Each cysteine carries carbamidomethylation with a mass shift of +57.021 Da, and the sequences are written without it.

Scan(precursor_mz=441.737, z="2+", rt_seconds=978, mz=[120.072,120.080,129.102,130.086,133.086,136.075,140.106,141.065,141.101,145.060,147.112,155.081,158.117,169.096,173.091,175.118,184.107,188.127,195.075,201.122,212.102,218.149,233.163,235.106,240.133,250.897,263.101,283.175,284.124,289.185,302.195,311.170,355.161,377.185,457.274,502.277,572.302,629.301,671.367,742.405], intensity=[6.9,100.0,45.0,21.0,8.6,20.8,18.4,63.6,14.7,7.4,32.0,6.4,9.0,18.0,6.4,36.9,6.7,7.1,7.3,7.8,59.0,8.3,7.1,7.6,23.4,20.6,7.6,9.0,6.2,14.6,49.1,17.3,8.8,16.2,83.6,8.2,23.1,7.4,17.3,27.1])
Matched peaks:
y1 +K: 147.112
y2 +A: 218.149
y3 +A: 289.185
y5 +PA: 457.274
y6 +D: 572.302
y7 +V: 671.367
y8 +A: 742.405
b1 +[Carbamyl]-P: 141.065
b2 +A: 212.102
b3 +V: 311.170
y1-H2O: 129.102
y1-NH3: 130.086
y2-NH3: 201.122
a2: 184.107
a3: 283.175
PA-CO internal: 141.101
PA internal: 169.096
PAA internal: 240.133
DPA internal: 284.124
DPAA internal: 355.161
ID: [Carbamyl]-PAVDPAAAK
Match probability: 0.99
Close rivals: -
Chemical formula: C38H63N11O13
Source protein: Anamorsin (CIAPIN1, Q6FI81)
Organism: Homo sapiens
Order taken from the database: P5-A6

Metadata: Sampled organism(s): Homo sapiens. Sample details: run type: fraction series; strain: HEK293; material: cells; dose: 1 mg peptide; fraction: 01. Protein digestion was performed with trypsin. Fragmentation method: HCD.